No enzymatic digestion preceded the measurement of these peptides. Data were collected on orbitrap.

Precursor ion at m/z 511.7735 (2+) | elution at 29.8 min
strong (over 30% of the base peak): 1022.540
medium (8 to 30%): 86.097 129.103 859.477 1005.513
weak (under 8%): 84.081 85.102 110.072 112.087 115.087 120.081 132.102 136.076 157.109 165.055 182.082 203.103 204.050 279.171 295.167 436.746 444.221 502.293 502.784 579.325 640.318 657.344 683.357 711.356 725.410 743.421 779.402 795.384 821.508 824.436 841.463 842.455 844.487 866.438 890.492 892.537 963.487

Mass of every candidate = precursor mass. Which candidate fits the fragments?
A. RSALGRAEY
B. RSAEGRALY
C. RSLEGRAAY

It's B: RSAEGRALY. Matching the b and y ions to the spectrum gives 4 for A, 8 for B and 4 for C.

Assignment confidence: 0.99
Interpreted peaks: 182.082 is y1, 295.167 is y2, 579.325 is y5, 779.402 is y7, 866.438 is y8, 444.221 is b4, 657.344 is b6, 841.463 is b8, 640.318 is b6-NH3, 711.356 is b7-NH3, 824.436 is b8-NH3, 1022.540 is precursor, 86.097 is imm(L/I), 112.087 is imm(R-NH3), 136.076 is imm(Y)